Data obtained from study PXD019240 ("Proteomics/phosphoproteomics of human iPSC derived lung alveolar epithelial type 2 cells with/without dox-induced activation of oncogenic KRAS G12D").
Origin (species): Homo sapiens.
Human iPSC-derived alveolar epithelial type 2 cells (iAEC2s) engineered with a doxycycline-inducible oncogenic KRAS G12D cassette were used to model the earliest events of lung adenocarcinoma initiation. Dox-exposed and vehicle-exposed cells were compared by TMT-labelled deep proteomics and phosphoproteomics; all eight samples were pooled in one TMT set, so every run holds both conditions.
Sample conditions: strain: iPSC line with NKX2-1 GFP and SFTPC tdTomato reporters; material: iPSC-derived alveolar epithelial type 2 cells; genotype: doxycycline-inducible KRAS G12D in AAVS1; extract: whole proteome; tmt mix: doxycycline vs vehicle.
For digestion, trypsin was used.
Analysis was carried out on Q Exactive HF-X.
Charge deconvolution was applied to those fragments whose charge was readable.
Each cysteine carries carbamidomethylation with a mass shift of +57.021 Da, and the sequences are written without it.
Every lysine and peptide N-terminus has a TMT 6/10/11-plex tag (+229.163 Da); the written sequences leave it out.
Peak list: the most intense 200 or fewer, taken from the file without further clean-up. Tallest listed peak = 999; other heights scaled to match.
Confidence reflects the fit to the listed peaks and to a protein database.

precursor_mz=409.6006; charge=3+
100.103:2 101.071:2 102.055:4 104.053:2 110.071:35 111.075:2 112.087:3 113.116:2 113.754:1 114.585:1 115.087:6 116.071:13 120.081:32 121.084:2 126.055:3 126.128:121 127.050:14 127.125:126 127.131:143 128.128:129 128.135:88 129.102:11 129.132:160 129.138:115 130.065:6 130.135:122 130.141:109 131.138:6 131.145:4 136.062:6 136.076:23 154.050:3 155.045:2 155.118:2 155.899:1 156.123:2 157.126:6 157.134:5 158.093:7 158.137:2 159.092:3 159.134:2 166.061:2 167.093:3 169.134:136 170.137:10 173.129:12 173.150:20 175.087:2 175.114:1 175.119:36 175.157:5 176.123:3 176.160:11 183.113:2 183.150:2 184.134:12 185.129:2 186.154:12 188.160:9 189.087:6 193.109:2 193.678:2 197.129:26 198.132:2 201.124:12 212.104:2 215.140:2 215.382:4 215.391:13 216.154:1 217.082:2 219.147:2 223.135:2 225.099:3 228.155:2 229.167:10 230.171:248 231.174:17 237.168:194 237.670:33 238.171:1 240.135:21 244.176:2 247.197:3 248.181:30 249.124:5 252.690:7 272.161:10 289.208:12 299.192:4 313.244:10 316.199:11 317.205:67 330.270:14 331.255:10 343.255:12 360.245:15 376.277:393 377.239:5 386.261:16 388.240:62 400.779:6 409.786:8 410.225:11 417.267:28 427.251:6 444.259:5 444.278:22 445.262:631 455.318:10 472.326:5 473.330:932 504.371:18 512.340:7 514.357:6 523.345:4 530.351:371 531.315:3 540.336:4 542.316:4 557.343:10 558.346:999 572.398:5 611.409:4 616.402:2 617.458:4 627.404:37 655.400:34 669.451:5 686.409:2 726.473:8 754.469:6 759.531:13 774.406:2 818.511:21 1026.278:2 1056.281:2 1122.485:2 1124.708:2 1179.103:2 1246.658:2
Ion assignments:
  126.128 reporter
  127.125 reporter
  127.131 reporter
  128.128 reporter
  128.135 reporter
  129.132 reporter
  129.138 reporter
  130.135 reporter
  130.141 reporter
  131.138 reporter
  131.145 reporter
  169.134 internal PV-CO
  170.137 internal PV-CO 13C
  197.129 internal PV
  198.132 internal PV 13C
  230.171 whole tag
  231.174 whole tag 13C
  237.168 y2²⁺
  237.670 y2²⁺ 13C
  238.171 y2²⁺ 13C2
  289.208 a1
  317.205 b1
  360.245 a2
  376.277 y1
  388.240 b2
  417.267 a3
  427.251 b3-H2O
  445.262 b3
  455.318 y2-H2O
  473.330 y2
  530.351 a4
  540.336 b4-H2O
  558.346 b4
  572.398 y3
  627.404 a5
  655.400 b5
  669.451 y4
  726.473 a6
  754.469 b6
Possible peptides: {"SAGLPVPK": "99%"}
Elemental formula: C51[13C]8H101N11[15N]2O14 | Monoisotopic mass: 1225.7800 Da | Share of listed intensity explained: 88% | Bonds covered: 7 of 7 | Protein match: Neuron navigator 2 (NAV2, Q8IVL1) | Residues: 1245-1252 | Organism: Homo sapiens